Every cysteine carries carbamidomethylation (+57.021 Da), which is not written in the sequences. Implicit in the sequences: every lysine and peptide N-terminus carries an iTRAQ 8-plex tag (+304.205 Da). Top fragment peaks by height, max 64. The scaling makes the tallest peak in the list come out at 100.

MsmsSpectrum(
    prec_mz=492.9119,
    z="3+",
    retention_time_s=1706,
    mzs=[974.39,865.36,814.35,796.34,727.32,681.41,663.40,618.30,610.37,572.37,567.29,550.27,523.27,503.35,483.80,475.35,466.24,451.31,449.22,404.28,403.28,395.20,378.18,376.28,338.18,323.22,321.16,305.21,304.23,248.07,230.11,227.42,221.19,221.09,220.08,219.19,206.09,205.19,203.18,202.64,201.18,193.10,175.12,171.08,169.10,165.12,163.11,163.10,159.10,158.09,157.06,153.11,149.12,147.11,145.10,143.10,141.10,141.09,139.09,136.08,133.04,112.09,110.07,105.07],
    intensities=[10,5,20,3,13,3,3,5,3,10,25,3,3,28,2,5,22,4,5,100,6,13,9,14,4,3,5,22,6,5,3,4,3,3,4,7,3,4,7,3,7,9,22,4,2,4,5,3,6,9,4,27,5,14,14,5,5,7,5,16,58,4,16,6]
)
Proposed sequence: VVCSCTAGYR
Confidence: near certain
Modifications: only the fixed ones; Formula: C54[13C]7H101N18[15N]O19S2; Calculated mass: 1475.7168 Da; Precursor mass error: -2.0 ppm; Intensity explained: 65%; Backbone bonds with an ion: 9 of 9; Stretches of unproven order: none
Annotation:
404.28 → b1
133.04 → immonium C(cam)
503.35 → b2
567.29 → y5
305.21 → cleaved tag
175.12 → y1
466.24 → y4
814.35 → y7
136.08 → immonium Y
376.28 → a1
727.32 → y6
395.20 → y3
974.39 → y8
193.10 → int GY-CO
158.09 → y1-NH3
378.18 → y3-NH3
321.16 → y2-NH3
449.22 → y4-NH3
475.35 → a2
248.07 → int CS
220.08 → int CS-CO
338.18 → y2
112.09 → immonium R-NH3
221.09 → int GY
230.11 → int TAG
796.34 → y7-H2O

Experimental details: Taxon: Capra hircus. Conditions of this sample: strain: Anhui white goat; material: ovary; itraq mix: prepubertal and pubertal ovaries. Protein digestion was performed with trypsin. Data were collected on Q Exactive HF.